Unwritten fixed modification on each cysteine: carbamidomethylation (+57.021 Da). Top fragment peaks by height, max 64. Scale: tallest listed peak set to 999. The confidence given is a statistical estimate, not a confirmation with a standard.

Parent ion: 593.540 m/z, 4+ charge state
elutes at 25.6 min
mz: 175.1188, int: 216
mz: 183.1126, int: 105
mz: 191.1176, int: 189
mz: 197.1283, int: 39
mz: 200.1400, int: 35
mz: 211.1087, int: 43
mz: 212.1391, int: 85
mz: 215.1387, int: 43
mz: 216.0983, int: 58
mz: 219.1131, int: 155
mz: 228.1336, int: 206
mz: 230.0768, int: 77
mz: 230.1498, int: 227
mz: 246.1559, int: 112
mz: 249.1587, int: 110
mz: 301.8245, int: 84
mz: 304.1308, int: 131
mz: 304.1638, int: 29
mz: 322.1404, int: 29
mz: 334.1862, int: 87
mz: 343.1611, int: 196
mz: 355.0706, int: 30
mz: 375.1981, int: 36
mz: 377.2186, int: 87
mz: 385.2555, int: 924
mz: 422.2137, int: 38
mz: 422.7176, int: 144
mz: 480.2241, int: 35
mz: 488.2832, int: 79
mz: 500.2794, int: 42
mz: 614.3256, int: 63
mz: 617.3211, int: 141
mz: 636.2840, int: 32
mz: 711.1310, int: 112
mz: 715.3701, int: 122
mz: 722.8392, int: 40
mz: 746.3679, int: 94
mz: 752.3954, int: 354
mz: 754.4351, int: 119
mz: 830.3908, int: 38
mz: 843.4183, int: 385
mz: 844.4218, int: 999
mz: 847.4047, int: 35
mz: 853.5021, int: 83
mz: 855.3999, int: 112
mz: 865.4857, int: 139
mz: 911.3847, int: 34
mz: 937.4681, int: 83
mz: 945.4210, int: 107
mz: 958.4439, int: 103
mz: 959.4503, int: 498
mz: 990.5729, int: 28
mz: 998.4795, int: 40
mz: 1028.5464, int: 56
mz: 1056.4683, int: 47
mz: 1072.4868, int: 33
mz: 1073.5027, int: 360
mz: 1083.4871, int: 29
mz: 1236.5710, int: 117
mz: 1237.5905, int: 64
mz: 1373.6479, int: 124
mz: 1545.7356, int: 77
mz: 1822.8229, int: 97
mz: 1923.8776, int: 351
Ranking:
1. TKFATNYTAHYKDDTNDPLR	99%
PTMs: none
Chemical formula: C104H155N29O35
Monoisotopic mass: 2370.1240 Da
Bond coverage: 16 of 19
Protein match: Adenosine deaminase domain-containing protein (SMACR_07113, A0A8S8ZWW9)
Location: 354-373
Organism: Sordaria macrospora
Neutral mass: 2370.131 Da
Fragment annotation:
* 175.12 = y1
* 212.14 = b2-H2O
* 230.15 = b2
* 377.22 = b3
* 385.26 = y3
* 500.28 = y4
* 614.33 = y5
* 715.37 = y6
* 722.84 = y12^2
* 830.39 = y7
* 945.42 = y8
* 998.48 = b9
* 1073.50 = y9
* 1236.57 = y10
* 1373.65 = y11
* 1545.74 = y13
* 1822.82 = y15
* 1923.88 = y16

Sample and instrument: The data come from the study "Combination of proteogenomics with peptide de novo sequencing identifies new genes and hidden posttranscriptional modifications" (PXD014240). The sample derives from Sordaria macrospora. The sample: strain: R19027 (wild type); genotype: wild type; genome: PRJNA391581; material: mycelium; time: 7 days; medium: BMM liquid medium; method: trypsin digestion, pH 8. Cleavage enzyme: trypsin.